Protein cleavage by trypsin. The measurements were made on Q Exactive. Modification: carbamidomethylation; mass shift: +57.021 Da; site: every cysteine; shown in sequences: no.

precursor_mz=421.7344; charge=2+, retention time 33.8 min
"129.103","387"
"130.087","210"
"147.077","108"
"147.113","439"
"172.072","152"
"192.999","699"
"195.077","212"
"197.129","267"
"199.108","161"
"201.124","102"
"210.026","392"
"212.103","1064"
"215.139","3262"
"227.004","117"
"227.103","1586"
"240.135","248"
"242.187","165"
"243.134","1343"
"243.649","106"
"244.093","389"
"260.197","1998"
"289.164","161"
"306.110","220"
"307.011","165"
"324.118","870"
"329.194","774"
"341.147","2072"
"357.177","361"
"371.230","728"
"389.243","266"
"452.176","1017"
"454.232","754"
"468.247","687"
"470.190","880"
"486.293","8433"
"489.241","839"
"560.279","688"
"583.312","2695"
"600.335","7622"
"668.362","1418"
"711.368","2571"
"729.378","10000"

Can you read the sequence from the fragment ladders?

Precursor m/z 421.7344 at 2+ works out to 841.454 Da neutral mass.

With water plus a proton (19.018) as the starting point, the y ladder from the C-terminus reads:
y1 147.113: +128.095 = K
y2 260.197: +113.084 = L/I
y3 389.243: +129.046 = E
y4 486.293: +97.050 = P
y5 600.335: +114.042 = N
y6 729.378: +129.043 = E
MH+ minus the last y ion: 113.08 = L/I

Stepping through the b ions from the N-terminus, beginning from a proton (1.007):
b2 243.134: +242.127 = a gap that fits E + L/I, or K + N (order open)
b3 357.177: +114.043 = N
b4 454.232: +97.055 = P
From the final b ion to the whole peptide (MH+ minus water): 370.22 = a stretch that the mass alone does not identify

LENPEIK is the matched peptide, and its calculated mass is 841.455 Da. These steps cannot tell L from I.

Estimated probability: 99%
Peak annotations: y1-H2O (129.103), y1-NH3 (130.087), y1 (147.113), int. PE-CO (199.108), int. NP (212.103), a2 (215.139), int. PE (227.103), y2-H2O (242.187), b2 (243.134), y4^2+ (243.649), int. EN (244.093), y2 (260.197), int. ENP (341.147), b3 (357.177), y3-H2O (371.230), y3 (389.243), b4 (454.232), int. ENPE (470.190), y4 (486.293), y5-NH3 (583.312), y5 (600.335), y6-H2O (711.368), y6 (729.378)